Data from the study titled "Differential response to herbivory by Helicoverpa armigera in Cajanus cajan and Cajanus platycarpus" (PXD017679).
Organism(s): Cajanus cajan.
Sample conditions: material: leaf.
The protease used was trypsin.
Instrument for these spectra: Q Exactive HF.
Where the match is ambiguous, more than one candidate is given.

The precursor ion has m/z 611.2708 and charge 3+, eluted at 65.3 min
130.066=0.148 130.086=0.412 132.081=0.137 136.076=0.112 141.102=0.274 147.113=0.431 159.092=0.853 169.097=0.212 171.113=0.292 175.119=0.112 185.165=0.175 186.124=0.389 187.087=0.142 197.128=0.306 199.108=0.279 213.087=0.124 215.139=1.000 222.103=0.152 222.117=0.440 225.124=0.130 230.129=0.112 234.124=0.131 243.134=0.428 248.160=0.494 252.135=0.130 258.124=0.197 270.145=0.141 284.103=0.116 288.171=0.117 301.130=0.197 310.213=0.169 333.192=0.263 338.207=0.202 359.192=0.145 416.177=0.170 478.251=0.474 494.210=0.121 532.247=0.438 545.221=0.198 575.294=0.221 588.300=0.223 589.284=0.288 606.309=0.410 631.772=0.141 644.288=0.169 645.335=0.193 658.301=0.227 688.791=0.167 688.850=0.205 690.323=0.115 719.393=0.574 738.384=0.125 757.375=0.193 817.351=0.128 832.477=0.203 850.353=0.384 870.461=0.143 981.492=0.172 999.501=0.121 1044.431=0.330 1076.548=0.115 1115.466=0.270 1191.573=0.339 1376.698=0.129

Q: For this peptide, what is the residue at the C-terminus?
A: Lysine (K)

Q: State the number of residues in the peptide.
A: Number of residues: 16.

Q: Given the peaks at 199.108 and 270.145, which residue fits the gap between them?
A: Gap 71.037: alanine (A), residue mass 71.037.

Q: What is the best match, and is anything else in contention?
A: TPAWNFAGHC[Carbamidomethyl]DNGAWK, probability 99%

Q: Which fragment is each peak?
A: 130.086 (y1-NH3), 147.113 (y1), 159.092 (imm. W), 171.113 (a2), 199.108 (b2), 252.135 (b3-H2O), 270.145 (b3), 333.192 (y2), 494.210 (y8++), 575.294 (y5), 631.772 (y11++), 688.791 (y12++), 690.323 (y6), 817.351 (y14++), 850.353 (y7), 1044.431 (y9), 1115.466 (y10)
Probably mixed in: ELIVGKDDELLQTETK, 3+, precursor 611.00. Ions: 243.134 (b2), 248.160 (y2), 478.251 (y4), 606.309 (y5), 719.393 (y6), 832.477 (y7), 870.461 (b8), 999.501 (b9), 1076.548 (y9), 1191.573 (y10), 1376.698 (y12)